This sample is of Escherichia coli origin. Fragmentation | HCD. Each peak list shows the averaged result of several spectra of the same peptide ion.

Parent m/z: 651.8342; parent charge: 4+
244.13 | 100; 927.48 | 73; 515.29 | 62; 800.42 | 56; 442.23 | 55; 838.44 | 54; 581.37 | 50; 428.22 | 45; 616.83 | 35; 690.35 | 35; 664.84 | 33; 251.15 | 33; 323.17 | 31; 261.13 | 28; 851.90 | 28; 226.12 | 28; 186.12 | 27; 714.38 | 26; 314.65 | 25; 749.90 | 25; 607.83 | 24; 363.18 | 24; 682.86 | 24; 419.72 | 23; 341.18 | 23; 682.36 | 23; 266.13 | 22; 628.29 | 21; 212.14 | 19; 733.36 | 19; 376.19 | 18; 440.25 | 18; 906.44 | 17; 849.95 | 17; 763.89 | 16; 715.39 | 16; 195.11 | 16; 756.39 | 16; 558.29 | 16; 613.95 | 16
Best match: SASLAYQNAVTAVSEGKPDSIPAAEK
ID confidence: highly likely
Formula: C112H182N30O41
Calculated mass: 2603.3079 Da
Explained intensity: 31%
Bond coverage: 7 of 25
Organism: Escherichia coli
Annotation:
515.29	y5+
927.48	y9+
664.84	y13++
714.38	y14++
749.90	y15++
800.42	y16++
849.95	y17++
906.44	b9+
341.18	b4-H2O+
428.22	internal KPDS